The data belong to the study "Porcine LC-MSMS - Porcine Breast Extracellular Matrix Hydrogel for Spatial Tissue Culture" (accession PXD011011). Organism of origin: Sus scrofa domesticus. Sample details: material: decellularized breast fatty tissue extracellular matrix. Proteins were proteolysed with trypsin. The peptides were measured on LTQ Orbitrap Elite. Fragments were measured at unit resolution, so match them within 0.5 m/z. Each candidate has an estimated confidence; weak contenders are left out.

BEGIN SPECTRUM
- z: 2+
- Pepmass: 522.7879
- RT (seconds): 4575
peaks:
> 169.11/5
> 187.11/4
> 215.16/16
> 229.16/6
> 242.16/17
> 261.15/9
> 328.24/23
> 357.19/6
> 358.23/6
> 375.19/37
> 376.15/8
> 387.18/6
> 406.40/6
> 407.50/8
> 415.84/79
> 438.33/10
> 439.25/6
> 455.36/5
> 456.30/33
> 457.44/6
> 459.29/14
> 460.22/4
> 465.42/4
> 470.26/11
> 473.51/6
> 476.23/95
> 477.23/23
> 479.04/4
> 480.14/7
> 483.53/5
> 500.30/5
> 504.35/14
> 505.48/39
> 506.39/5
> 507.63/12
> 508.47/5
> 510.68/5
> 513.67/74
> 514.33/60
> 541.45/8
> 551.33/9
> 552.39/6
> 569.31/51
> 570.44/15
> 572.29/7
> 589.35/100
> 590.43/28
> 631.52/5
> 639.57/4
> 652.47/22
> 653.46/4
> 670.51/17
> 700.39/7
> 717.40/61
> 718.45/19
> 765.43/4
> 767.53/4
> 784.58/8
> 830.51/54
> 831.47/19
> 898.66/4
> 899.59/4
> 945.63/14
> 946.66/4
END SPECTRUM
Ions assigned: 261.15 y(2), 375.19 y(3), 476.23 y(4), 589.35 y(5), 717.40 y(6), 830.51 y(7), 415.84 y(7)(2+), 945.63 y(8), 215.16 b(2), 328.24 b(3), 456.30 b(4), 569.31 b(5), 670.51 b(6), 784.58 b(7), 357.19 y(3)-H2O, 358.23 y(3)-NH3, 459.29 y(4)-NH3, 572.29 y(5)-NH3, 700.39 y(6)-NH3, 438.33 b(4)-H2O, 551.33 b(5)-H2O, 652.47 b(6)-H2O, 187.11 a(2), 513.67 p-H2O(2+), 376.15 y(3) 13C, 457.44 b(4) 13C, 460.22 y(4)-NH3 13C, 477.23 y(4) 13C, 570.44 b(5) 13C, 590.43 y(5) 13C, 718.45 y(6) 13C, 831.47 y(7) 13C, 946.66 y(8) 13C
Assignment: VDLQLTNNK
Probability correct: 0.99
Elemental formula: C44H77N13O16 | Error: +0.1 ppm | Matched intensity: 76% | Bond coverage: 7 of 8 | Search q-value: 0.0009 | Peptide ends: one end was not made by the enzyme | Residues whose order the peaks leave open: N8-K9